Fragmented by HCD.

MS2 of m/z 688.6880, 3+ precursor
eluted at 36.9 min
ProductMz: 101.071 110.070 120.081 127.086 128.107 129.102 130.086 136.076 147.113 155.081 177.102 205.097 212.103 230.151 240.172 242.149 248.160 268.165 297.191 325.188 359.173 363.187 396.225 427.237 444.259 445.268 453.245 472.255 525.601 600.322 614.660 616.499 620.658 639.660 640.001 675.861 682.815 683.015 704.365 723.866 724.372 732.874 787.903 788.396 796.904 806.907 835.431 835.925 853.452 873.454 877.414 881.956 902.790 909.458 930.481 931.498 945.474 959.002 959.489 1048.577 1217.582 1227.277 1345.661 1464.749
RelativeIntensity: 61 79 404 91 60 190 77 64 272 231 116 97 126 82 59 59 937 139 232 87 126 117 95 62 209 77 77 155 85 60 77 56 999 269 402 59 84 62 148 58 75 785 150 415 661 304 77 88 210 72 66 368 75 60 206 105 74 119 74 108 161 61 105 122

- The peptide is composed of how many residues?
  A total of 21 residues.

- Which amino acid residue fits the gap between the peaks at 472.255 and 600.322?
  Delta = 128.067; match: glutamine (Q) (residue mass 128.059).

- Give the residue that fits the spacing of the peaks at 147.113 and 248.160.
  gap=101.047; residue=threonine (T); residue mass=101.048

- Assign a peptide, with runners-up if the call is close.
  FGPGLQGGSAGSPARFTIDTK [99%]

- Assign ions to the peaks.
  y19^3+ (620.66); y2 (248.16); y15^2+ (732.87); y16^2+ (796.90); y16-NH3^2+ (788.40); immonium F (120.08); y18^2+ (881.96); y1 (147.11); internal GP (155.08); y17^2+ (853.45); a5 (444.26); y19^2+ (930.48); y1-H2O (129.10); b5 (472.26); y16-H2O^2+ (787.90); y14^2+ (704.37); internal PGL (268.17); b4 (359.17); internal GPG (212.10); y15 (1464.75); y20^2+ (959.00); y3 (363.19); a2 (177.10); y9 (1048.58); b2 (205.10); internal PGLQ (396.23); internal GP-CO (127.09); internal GPGL (325.19); y2-H2O (230.15); internal PGLQG (453.25); y1-NH3 (130.09); y15-NH3^2+ (724.37); b20^2+ (959.49); y18-NH3^2+ (873.45); prec-NH3^3+ (683.02); immonium Q (101.07); b6 (600.32); internal LQ (242.15); y13^2+ (675.86); y15-H2O^2+ (723.87)